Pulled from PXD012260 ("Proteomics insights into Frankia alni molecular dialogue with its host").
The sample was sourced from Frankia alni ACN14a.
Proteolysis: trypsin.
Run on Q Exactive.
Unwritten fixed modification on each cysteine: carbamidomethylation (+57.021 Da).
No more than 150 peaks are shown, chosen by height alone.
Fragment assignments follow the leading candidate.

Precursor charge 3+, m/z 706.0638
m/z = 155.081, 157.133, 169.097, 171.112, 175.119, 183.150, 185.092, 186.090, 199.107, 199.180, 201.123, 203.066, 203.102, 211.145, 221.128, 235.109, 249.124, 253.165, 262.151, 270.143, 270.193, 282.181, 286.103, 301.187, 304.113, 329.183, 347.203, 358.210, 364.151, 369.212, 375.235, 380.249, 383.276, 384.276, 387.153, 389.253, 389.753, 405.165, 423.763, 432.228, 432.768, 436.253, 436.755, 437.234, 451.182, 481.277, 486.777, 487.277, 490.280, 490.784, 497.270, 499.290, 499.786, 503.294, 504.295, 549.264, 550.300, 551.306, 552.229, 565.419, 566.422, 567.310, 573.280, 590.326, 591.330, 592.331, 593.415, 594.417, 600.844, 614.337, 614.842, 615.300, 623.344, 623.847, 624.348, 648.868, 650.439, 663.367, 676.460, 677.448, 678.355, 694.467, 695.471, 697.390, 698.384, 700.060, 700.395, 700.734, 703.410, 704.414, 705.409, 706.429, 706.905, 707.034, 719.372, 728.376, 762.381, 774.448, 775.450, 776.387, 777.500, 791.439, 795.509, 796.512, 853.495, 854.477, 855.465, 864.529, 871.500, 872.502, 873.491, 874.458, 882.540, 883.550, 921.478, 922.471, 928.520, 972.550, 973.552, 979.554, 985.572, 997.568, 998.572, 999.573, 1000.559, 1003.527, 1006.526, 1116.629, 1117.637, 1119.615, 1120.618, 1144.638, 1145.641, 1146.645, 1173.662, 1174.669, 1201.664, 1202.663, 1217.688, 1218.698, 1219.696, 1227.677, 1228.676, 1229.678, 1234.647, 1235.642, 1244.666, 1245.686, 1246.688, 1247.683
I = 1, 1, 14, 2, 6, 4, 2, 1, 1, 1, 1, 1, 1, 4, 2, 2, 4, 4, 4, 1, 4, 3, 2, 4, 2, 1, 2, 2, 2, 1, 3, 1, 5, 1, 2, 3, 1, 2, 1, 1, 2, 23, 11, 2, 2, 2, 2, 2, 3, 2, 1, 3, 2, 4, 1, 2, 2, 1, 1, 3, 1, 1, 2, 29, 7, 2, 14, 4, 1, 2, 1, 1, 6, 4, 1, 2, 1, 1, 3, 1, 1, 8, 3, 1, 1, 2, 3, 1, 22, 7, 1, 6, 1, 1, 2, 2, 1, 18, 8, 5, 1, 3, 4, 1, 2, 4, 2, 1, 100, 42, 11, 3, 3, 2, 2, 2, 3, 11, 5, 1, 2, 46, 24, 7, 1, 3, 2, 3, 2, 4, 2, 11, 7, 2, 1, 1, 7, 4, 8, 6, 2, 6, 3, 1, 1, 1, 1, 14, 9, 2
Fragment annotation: 169.097 int PA, 171.112 int TP-28, 175.119 y1, 183.150 int IP-28, 185.092 int TT-18, 199.107 int TP, 201.123 int IS, 203.066 int SD, 203.102 int TT, 211.145 int IP, 221.128 int FT-28, 249.124 int FT, 253.165 b2-17, 262.151 y2, 270.143 int TPA, 270.193 b2, 282.181 int PAI, 286.103 int TSD-18, 304.113 int TSD, 329.183 int ISQ, 358.210 y3-17, 364.151 int DFT, 369.212 int PAIS, 375.235 y3, 383.276 b3, 384.276 b3 M+1, 389.253 b7-18^2+, 389.753 b7-18^2+ M+1, 405.165 int TTSD, 432.768 b8-18^2+, 436.253 y8^2+, 436.755 y8^2+ M+1, 451.182 int TSDF, 486.777 y9^2+, 487.277 y9^2+ M+1, 490.280 b9-18^2+, 490.784 b9-18^2+ M+1, 497.270 int PAISQ, 499.290 b9^2+, 503.294 y4, 504.295 y4 M+1, 565.419 a5, 566.422 a5 M+1, 590.326 y5, 591.330 y5 M+1, 592.331 y5 M+2, 593.415 b5, 594.417 b5 M+1, 614.337 b11-18^2+, 614.842 b11-18^2+ M+1, 615.300 int PITTSD, 623.344 b11^2+, 623.847 b11^2+ M+1, 624.348 b11^2+ M+2, 694.467 b6, 695.471 b6 M+1, 698.384 b13-18^2+, 700.060 p-18^3+, 700.395 p-17^3+, 700.734 p-17^3+ M+1, 703.410 y6, 704.414 y6 M+1, 774.448 y7, 775.450 y7 M+1, 777.500 b7-18, 795.509 b7, 796.512 b7 M+1, 853.495 y8-18, 854.477 y8-17, 864.529 b8-18, 871.500 y8, 872.502 y8 M+1, 882.540 b8, 883.550 b8 M+1, 972.550 y9, 973.552 y9 M+1, 979.554 b9-18, 997.568 b9, 998.572 b9 M+1, 999.573 b9 M+2, 1119.615 y10, 1120.618 y10 M+1, 1144.638 b10, 1145.641 b10 M+1, 1146.645 b10 M+2, 1217.688 a11, 1218.698 a11 M+1, 1219.696 a11 M+2, 1227.677 b11-18, 1228.676 b11-18 M+1, 1229.678 b11-18 M+2, 1234.647 y11, 1235.642 y11 M+1, 1245.686 b11, 1246.688 b11 M+1, 1247.683 b11 M+2
Shortlist:
- IRIPITTSDFTPAISQLSR (confidence 0.99)
PTMs: none
Chemical formula: C94H158N26O29
Calculated mass: 2115.1688 Da
Precursor mass error: +0.4 ppm
Intensity explained: 84%
Backbone bonds with an ion: 16 of 18
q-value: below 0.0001
Protein's organism: Frankia alni
Neutral mass: 2115.170 Da
Order not shown by the fragments: I1-R2, P4-I5
Further peaks fit a co-eluting peptide: AGLGEIHLPDLQPGSSIMPGK/3 at m/z 706.37, with 301.187 y3, 432.228 y4, 678.355 b7, 719.372 y7, 791.439 b8, 1003.527 b10, 1244.666 b12